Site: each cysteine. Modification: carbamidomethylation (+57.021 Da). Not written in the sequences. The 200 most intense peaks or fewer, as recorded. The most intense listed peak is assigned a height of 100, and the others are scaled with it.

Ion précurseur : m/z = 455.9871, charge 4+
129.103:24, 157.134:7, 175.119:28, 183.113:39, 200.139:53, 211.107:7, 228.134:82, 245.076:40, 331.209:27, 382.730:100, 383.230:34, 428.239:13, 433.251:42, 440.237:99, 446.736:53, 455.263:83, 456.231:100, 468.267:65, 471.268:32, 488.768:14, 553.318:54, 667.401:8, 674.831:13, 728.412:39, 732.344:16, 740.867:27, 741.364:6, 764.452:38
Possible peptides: {"LNIDENQETPAKHGVR": "99%"}
Theoretical neutral mass: 1819.9177 Da; Share of listed intensity explained: 53%; Bonds covered: 8 of 15; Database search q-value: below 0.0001; Protein match: Thioredoxin (trxA, Q88CG6); Position in protein: 60-75; Measured neutral mass: 1819.919 Da; Stretches of unproven order: L1-N2, D4-E8, A11-K12, G14-V15
Marked peaks: y1 = 175.119 | a2 = 200.139 | b2-NH3 = 211.107 | b2 = 228.134 | internal-DE = 245.076 | y3 = 331.209 | y7²⁺ = 382.730 | y7²⁺ iso1 = 383.230 | y8²⁺ = 433.251 | y4 = 468.267 | y9-H2O²⁺ = 488.768 | y6 = 667.401 | y12-NH3²⁺ = 674.831 | y13-NH3²⁺ = 732.344 | y13²⁺ = 740.867 | y13²⁺ iso1 = 741.364 | y7 = 764.452

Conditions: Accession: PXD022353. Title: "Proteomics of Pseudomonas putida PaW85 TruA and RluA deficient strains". Derived from Pseudomonas putida KT2440. Experimental condition: strain: PaW85 (KT2440 isogenic); material: whole cells; genotype: truA deletion; medium: M9 glucose + casamino acids; time: mid-log phase. Protease: trypsin. Spectra were acquired on LTQ Orbitrap XL.